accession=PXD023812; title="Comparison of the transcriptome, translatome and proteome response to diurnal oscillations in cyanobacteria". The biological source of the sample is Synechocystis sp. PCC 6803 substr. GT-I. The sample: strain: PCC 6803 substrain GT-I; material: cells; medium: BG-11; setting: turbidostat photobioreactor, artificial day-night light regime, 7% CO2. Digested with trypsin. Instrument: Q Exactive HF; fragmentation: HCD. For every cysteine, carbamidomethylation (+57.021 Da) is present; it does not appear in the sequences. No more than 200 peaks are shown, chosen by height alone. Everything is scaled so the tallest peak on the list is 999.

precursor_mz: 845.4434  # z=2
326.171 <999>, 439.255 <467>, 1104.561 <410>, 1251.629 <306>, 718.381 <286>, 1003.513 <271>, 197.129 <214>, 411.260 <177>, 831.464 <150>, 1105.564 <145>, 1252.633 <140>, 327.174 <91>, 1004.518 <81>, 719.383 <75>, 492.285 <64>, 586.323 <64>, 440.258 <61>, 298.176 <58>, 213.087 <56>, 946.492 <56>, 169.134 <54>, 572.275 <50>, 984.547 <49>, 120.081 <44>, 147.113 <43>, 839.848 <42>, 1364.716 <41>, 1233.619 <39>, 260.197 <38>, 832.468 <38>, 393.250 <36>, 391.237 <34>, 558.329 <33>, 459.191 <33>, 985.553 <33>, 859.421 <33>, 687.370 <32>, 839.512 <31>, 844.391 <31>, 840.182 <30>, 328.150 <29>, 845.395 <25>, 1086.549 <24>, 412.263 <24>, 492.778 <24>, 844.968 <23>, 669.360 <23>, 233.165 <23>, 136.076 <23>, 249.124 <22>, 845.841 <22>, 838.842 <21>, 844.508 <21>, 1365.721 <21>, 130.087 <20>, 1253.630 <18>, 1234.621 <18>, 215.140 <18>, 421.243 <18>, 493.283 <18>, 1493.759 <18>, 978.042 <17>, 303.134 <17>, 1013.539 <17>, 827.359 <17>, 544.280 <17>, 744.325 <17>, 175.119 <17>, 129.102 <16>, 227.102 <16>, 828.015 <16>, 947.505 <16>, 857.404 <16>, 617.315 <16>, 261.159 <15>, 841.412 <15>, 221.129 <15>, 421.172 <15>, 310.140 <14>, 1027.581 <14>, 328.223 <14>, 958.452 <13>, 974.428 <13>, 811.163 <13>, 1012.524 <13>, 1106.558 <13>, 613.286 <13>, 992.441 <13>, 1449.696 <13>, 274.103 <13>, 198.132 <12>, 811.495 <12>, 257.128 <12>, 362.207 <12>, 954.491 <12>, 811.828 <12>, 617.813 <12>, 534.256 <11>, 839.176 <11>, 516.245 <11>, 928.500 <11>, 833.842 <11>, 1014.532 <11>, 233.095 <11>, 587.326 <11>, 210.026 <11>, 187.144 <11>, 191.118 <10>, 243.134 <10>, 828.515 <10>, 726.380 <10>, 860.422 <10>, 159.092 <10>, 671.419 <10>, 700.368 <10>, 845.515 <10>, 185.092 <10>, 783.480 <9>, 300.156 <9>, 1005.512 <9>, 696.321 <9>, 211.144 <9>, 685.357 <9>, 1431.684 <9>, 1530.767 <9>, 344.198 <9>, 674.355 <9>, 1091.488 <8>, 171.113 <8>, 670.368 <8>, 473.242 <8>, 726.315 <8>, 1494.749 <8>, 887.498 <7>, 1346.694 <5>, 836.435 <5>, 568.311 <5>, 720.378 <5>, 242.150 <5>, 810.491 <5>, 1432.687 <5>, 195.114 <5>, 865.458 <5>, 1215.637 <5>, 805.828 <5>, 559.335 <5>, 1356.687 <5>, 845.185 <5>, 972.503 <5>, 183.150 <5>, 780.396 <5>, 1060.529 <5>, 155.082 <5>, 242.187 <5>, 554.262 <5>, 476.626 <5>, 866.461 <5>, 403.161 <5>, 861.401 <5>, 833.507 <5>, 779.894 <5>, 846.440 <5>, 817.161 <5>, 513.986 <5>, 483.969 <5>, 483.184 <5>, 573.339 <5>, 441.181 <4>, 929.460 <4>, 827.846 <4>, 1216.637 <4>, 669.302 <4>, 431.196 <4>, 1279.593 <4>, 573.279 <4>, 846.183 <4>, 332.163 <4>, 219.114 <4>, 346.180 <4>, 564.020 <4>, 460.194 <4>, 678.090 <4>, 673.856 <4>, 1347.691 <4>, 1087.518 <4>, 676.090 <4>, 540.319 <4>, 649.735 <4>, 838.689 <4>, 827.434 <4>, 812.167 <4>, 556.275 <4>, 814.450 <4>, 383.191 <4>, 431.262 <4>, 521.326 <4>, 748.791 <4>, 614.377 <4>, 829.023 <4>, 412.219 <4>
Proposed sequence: [+26.0157]-LGELFTGDLPETMIK
Reliability: 0.85
Lower-ranked matches: other (0.15)
PTMs: an acetaldehyde adduct on the N-terminus | Theoretical neutral mass: 1688.8695 Da | Mass error: +1.6 ppm | Backbone bonds with an ion: 12 of 14 | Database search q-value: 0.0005 | Protein: Trigger factor (tig, Q55511) | Taxon: Synechocystis sp.
Peaks accounted for:
mz,ion
120.081,imm. F
129.102,y(1)-H2O
130.087,y(1)-NH3
147.113,y(1)
169.134,a(2)
183.150,LP-CO internal
197.129,b(2)
198.132,b(2) M+1
211.144,LP internal
215.140,EL-CO internal
221.129,FT-CO internal
227.102,PE internal
233.095,TM internal
233.165,LF-CO internal
242.187,y(2)-H2O
243.134,EL internal
249.124,FT internal
260.197,y(2)
261.159,LF internal
274.103,TGD internal
298.176,a(3)
300.156,GEL internal
310.140,PET-H2O internal
326.171,b(3)
327.174,b(3) M+1
328.150,PET internal
344.198,LFT-H2O internal
346.180,TMI internal
362.207,LFT internal
383.191,GDLP internal
391.237,y(3)
411.260,a(4)
412.263,a(4) M+1
421.172,FTGD internal
421.243,b(4)-H2O
439.255,b(4)
440.258,b(4) M+1
459.191,PETM internal
460.194,PETM internal M+1
492.285,y(4)
558.329,a(5)
559.335,a(5) M+1
568.311,b(5)-H2O
572.275,PETMI internal
573.279,PETMI internal M+1
586.323,b(5)
587.326,b(5) M+1
617.315,y(11)-H2O++
617.813,y(11)-H2O++ M+1
669.360,b(6)-H2O
670.368,b(6)-H2O M+1
673.856,y(12)-H2O++
687.370,b(6)
700.368,y(6)-H2O
718.381,y(6)
719.383,y(6) M+1
726.380,b(7)-H2O
831.464,y(7)
832.468,y(7) M+1
836.435,p-H2O++
841.412,b(8)-H2O
859.421,b(8)
860.422,b(8) M+1
929.460,y(8)-NH3
946.492,y(8)
954.491,b(9)-H2O
972.503,b(9)
1003.513,y(9)
1004.518,y(9) M+1
1086.549,y(10)-H2O
1104.561,y(10)
1105.564,y(10) M+1
1106.558,y(10) M+2
1233.619,y(11)-H2O
1234.621,y(11)-H2O M+1
1251.629,y(11)
1252.633,y(11) M+1
1253.630,y(11) M+2
1346.694,y(12)-H2O
1347.691,y(12)-H2O M+1
1364.716,y(12)
1365.721,y(12) M+1
1493.759,y(13)